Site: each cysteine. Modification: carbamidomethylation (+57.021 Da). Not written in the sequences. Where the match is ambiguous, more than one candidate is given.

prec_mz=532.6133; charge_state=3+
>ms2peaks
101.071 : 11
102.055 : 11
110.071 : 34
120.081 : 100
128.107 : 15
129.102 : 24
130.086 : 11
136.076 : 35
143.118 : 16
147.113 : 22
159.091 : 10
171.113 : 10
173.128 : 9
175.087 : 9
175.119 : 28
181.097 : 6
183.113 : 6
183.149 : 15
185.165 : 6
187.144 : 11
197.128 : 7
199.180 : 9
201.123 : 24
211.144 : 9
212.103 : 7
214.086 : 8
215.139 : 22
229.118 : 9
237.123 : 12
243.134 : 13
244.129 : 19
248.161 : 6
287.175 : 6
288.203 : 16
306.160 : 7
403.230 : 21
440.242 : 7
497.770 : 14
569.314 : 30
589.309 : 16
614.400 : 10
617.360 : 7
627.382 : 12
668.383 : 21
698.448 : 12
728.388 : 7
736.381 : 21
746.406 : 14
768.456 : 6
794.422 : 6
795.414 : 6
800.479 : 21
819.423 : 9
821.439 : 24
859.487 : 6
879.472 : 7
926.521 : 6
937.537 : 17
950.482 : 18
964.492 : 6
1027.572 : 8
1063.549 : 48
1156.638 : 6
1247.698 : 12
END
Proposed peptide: TYNASVTLEQQLTK [90%]
Calculated mass: 1594.8203 Da; Precursor error: -1.4 ppm; Explained intensity: 17%; Bond coverage: 5 of 13; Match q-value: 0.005
What each peak is: y1 147.113, y2 248.161, y5 617.360, y6 746.406, y7 859.487, y1-H2O 129.102, y1-NH3 130.086, y6-H2O 728.388, a2 237.123, Imm-Q 101.071, Imm-E 102.055, Imm-Y 136.076

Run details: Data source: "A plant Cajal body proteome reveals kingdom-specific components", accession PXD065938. The sample is from Nicotiana benthamiana. The study isolates plant Cajal bodies from Nicotiana benthamiana leaves by fluorescence-activated nuclei and particle sorting of coilin-GFP-labelled particles and profiles them by label-free proteomics against nuclear input and negative-control samples. TurboID proximity labelling with Cajal body proteins as baits, against free TurboID, complements the isolated proteome. The deposited runs are search-engine peak list partitions, each pooling spectra from all samples of one experiment. Recorded for this sample: material: leaf nuclear fractions and isolated Cajal bodies; extract: fluorescence-activated sorted nuclei and particles, crosslink reversed; method: label-free, Orbitrap Exploris 480, top20 HCD; pooled peak list. The proteins were cleaved with trypsin. Peaks come from MaxQuant's processed lists, in which most multiply charged fragments are given as 1+.